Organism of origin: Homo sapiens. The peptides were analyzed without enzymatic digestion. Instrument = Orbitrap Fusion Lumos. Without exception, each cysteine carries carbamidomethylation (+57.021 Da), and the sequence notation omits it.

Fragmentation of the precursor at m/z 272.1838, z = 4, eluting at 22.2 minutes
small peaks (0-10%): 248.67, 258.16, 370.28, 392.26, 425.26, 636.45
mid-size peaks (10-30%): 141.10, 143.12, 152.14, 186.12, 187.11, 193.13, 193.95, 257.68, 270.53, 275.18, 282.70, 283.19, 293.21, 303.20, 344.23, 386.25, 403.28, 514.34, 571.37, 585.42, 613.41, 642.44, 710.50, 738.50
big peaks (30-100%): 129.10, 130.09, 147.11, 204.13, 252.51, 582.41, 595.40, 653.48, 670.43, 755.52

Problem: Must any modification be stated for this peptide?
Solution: No, none.

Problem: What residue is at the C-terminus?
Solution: Lysine, symbol K.

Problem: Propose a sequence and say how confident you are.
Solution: RTKKVGIVGK
ID confidence: 99%

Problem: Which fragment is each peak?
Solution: y1 +K (147.11) | y2 +G (204.13) | y3 +V (303.20) | b2 +RT (258.16) | b3 +K (386.25) | b4 +K (514.34) | b4 2+ (257.68) | b5 +V (613.41) | b6 +G (670.43) | b7 2+ +I (392.26) | y1-H2O (129.10) | y1-NH3 (130.09) | y2-H2O (186.12) | y2-NH3 (187.11) | b4-H2O 2+ (248.67) | b5-H2O (595.40) | a5 (585.42) | a6 (642.44)

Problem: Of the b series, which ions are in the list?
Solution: b2, b3, b4, b5, b6 and b7.